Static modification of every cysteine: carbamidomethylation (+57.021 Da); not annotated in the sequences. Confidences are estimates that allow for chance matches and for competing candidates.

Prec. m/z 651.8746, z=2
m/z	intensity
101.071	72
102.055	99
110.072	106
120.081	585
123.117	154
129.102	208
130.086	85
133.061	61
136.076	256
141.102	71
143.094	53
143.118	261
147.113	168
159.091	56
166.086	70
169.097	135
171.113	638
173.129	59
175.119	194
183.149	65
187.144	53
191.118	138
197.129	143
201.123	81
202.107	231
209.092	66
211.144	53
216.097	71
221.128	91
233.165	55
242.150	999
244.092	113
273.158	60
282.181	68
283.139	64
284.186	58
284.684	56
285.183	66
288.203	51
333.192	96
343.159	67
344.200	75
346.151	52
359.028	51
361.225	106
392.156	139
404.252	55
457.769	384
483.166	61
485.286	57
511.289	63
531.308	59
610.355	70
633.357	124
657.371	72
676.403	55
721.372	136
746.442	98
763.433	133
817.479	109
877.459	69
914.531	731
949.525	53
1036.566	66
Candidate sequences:
#1 GLAFPALTQVSAK (99%)
PTMs: none; Formula: C60H99N15O17; Error: +0.2 ppm; Intensity explained: 57%; Source protein: Cytochrome c oxidase subunit 1 (cox1, E6ZES6); Precursor neutral mass: 1301.735 Da; Residues whose order the peaks leave open: G1-L2, T8-Q9, V10-A12
Interpreted peaks: 101.071 immonium Q | 120.081 immonium F | 129.102 y1-H2O+ | 130.086 y1-NH3+ | 141.102 int PA-CO | 143.118 a2+ | 147.113 y1+ | 169.097 int PA | 171.113 b2+ | 201.123 y2-NH3+ | 242.150 b3+ | 282.181 int PAL | 404.252 y4+ | 457.769 y9++ | 511.289 int PALTQ | 531.308 y10++ | 610.355 int PALTQV | 633.357 y6+ | 746.442 y7+ | 817.479 y8+ | 914.531 y9+

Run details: The origin of the sample is Ectocarpus siliculosus. Recorded for this sample: strain: Ec32; material: histones from isolated nuclei; extract: acid-extracted histones, SDS-PAGE gel band, protease digest. The peptides come from proteins digested with trypsin. Fragmentation: HCD; instrument: Q Exactive HF-X.